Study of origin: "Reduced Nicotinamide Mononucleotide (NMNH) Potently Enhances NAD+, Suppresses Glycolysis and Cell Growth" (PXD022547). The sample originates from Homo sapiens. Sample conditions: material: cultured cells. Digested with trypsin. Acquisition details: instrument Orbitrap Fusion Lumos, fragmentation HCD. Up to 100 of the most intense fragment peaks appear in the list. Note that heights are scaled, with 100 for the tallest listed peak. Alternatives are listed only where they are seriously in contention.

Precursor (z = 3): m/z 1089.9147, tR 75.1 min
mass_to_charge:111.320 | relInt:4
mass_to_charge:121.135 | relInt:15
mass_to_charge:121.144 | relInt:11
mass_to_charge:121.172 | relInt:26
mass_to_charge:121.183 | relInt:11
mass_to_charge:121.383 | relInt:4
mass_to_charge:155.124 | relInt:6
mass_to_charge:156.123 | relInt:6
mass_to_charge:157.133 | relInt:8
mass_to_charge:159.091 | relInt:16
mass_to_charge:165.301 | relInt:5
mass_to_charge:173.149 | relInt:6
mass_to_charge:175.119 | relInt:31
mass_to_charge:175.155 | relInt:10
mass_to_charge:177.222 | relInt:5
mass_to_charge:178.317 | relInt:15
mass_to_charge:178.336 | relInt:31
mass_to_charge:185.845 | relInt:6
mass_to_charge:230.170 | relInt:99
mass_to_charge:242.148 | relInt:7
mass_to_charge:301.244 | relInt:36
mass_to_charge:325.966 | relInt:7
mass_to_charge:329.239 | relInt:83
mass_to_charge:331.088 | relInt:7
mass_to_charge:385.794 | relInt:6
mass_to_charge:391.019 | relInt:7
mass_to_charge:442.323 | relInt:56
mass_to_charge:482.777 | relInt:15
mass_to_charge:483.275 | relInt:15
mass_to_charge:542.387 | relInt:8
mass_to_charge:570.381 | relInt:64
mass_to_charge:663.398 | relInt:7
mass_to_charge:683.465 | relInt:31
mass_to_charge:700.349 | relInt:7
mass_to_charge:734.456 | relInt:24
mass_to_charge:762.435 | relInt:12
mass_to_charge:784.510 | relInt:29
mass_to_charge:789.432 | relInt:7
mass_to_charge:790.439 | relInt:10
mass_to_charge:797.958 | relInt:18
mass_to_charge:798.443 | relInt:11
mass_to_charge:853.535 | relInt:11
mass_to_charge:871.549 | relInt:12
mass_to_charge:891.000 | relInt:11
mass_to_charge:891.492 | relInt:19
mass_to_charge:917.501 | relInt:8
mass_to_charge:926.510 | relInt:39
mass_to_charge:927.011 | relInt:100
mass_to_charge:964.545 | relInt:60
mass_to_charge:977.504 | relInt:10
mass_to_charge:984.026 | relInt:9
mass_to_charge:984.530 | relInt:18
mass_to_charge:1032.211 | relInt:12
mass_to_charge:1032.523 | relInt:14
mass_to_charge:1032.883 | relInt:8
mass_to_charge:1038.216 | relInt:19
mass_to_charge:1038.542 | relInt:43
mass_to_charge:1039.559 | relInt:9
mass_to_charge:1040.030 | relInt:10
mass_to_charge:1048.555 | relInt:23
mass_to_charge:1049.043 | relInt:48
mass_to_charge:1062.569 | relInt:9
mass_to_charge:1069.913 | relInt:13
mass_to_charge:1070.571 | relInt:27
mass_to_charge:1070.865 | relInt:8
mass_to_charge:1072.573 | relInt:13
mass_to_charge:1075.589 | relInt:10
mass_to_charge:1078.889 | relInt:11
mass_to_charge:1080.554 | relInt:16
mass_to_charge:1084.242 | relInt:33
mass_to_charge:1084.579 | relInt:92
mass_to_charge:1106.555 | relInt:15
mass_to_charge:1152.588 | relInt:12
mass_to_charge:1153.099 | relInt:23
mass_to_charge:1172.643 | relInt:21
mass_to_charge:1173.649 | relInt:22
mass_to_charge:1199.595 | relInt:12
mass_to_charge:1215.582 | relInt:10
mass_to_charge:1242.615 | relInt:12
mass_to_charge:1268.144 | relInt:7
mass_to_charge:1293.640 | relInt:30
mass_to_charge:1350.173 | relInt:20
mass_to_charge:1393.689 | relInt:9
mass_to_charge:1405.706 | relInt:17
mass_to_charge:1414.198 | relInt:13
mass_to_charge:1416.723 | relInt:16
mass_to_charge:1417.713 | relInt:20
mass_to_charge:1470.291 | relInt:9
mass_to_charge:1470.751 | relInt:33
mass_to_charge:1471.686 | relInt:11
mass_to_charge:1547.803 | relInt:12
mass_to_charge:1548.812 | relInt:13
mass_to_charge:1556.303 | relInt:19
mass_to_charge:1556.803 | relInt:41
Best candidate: [+229.1629]-VLQLTSWDEDAWASK[+229.1629]DTEAMK[+229.1629]R
Confidence in the match: high
Other candidates: none close
Modifications: a TMT 6/10/11-plex tag on the N-terminus, a TMT 6/10/11-plex tag on K15 and a TMT 6/10/11-plex tag on K21; Precursor error: +0.3 ppm; Share of listed intensity explained: 51%; Cleavages seen: 15 of 21; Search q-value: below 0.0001; Protein's organism: Homo sapiens; Stretches of unproven order: W7-D8, S14-D16, T17-E18, A19-K21
Fragment matches: 159.091 is Imm-W, 175.119 is y1+, 230.170 is cleaved tag, 301.244 is a1+, 329.239 is b1+, 442.323 is b2+, 482.777 is y6++, 483.275 is y6++ isotope, 542.387 is a3+, 570.381 is b3+, 683.465 is b4+, 734.456 is y4+, 762.435 is y9++, 784.510 is b5+, 797.958 is y10++, 853.535 is b6-H2O+, 871.549 is b6+, 891.000 is y11++, 917.501 is y12-H2O++, 926.510 is y12++, 964.545 is y6+, 984.026 is y13++, 984.530 is y13++ isotope, 1040.030 is y14-NH3++, 1048.555 is y14++, 1084.242 is p-NH3+++, 1084.579 is p-NH3+++ isotope, 1152.588 is b16++, 1153.099 is b16++ isotope, 1172.643 is b8+, 1173.649 is b8+ isotope, 1242.615 is y17++, 1416.723 is b10+